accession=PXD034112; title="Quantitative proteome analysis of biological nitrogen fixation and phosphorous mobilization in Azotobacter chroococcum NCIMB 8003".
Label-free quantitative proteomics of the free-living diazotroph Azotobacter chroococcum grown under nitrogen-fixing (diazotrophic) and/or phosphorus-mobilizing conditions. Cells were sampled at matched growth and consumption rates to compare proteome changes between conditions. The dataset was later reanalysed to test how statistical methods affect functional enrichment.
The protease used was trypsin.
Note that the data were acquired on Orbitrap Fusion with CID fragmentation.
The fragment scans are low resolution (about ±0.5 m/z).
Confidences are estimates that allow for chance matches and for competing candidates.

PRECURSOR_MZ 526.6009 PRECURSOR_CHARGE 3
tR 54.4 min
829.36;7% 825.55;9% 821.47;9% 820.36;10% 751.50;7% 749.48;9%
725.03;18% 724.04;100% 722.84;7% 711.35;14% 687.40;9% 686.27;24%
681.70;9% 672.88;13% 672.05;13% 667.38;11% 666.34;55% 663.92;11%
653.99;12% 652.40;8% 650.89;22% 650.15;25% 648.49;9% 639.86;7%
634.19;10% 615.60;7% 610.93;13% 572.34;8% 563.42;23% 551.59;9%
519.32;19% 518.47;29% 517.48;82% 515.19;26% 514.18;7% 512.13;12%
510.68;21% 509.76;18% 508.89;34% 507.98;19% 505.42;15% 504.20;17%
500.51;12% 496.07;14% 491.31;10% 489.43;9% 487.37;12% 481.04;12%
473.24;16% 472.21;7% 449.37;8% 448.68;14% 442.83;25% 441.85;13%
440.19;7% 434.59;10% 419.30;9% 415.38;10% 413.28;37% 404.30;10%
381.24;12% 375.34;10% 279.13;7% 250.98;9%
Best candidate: MFKVNEYFDGTVK
ID confidence: 98%
Modified residues: none
Theoretical neutral mass: 1576.7596 Da
Mass error: +13.5 ppm
Bonds covered: 5 of 12
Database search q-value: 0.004
Neutral mass: 1576.781 Da
Stretches of unproven order: K3-E6, F8-D9, G10-K13
Assigned peaks: 404.30 y4; 666.34 y6; 829.36 y7; 415.38 y7^2+; 724.04 y12^2+; 279.13 b2; 749.48 b6; 375.34 b6^2+; 667.38 y6 isotope